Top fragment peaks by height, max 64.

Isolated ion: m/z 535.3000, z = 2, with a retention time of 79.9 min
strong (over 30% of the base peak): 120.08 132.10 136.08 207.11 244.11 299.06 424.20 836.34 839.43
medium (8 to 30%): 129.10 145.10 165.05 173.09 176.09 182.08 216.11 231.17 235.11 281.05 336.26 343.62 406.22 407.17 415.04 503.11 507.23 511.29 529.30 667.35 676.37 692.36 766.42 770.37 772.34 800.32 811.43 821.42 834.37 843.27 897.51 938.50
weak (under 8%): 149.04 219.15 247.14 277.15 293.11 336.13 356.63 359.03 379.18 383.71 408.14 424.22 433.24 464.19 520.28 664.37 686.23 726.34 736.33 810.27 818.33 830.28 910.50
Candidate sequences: {"TADKLYFVL": "secure"}
Modified residues: none
Bond coverage: 5 of 8
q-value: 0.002
Species: Homo sapiens
Measured neutral mass: 1068.585 Da
Order taken from the database: T1-A2, D3-L5
Peak labels: {"120.08": "imm. F", "132.10": "y1", "136.08": "imm. Y", "145.10": "a2", "173.09": "b2", "231.17": "y2", "424.22": "internal LYF", "511.29": "b5-H2O", "520.28": "internal DKLY", "529.30": "b5", "664.37": "a6", "692.36": "b6", "811.43": "a7", "821.42": "b7-H2O", "839.43": "b7", "897.51": "y7", "910.50": "a8", "938.50": "b8"}

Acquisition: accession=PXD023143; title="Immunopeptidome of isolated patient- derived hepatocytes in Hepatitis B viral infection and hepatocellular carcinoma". Species: Homo sapiens. Sample details: extract: HLA-I bound peptides (immunoprecipitation). No digest: the peptides were measured without adding a protease. Fragmentation: HCD; instrument: Orbitrap Fusion Lumos.